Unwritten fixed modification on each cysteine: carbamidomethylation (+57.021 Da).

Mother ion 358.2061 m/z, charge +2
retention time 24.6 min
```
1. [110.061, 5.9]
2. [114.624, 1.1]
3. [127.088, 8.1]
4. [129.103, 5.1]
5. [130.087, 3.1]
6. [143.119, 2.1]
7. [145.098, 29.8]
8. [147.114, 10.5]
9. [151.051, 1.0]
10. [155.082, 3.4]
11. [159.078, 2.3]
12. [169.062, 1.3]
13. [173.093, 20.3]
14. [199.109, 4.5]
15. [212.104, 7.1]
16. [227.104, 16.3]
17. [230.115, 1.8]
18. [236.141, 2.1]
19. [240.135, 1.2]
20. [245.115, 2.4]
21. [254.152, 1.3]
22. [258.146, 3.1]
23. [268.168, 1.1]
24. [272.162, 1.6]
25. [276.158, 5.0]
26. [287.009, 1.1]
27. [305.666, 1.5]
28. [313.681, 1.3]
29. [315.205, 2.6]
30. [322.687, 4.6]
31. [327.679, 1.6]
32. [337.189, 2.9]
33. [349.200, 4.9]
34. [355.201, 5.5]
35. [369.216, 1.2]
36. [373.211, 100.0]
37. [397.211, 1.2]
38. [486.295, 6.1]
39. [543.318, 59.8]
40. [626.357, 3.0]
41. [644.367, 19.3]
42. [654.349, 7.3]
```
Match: ATGLPEK - almost certain
Elemental formula: C31H54N8O11
Calculated mass: 714.3912 Da
Precursor error: +9.0 ppm
Intensity explained: 88%
Protein: Cilia- and flagella-associated protein 45 (CFAP45, Q9UL16)
Residues: 527-533
Protein's organism: Homo sapiens
Neutral mass: 714.398 Da
Order not shown by the fragments: none
Annotation:
m/z 147.114: y1+
m/z 276.158: y2+
m/z 373.211: y3+
m/z 486.295: y4+
m/z 543.318: y5+
m/z 272.162: y5++
m/z 644.367: y6+
m/z 322.687: y6++
m/z 173.093: b2+
m/z 230.115: b3+
m/z 129.103: y1-H2O+
m/z 130.087: y1-NH3+
m/z 258.146: y2-H2O+
m/z 355.201: y3-H2O+
m/z 626.357: y6-H2O+
m/z 313.681: y6-H2O++
m/z 155.082: b2-H2O+
m/z 212.104: b3-H2O+
m/z 145.098: a2+
m/z 349.200: precursor-H2O++
m/z 159.078: internal TG
m/z 199.109: internal PE-CO
m/z 227.104: internal PE
m/z 268.168: internal GLP
m/z 369.216: internal TGLP
m/z 397.211: internal GLPE

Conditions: The biological source of the sample is Homo sapiens. The protease here was trypsin. The data were collected using HCD fragmentation.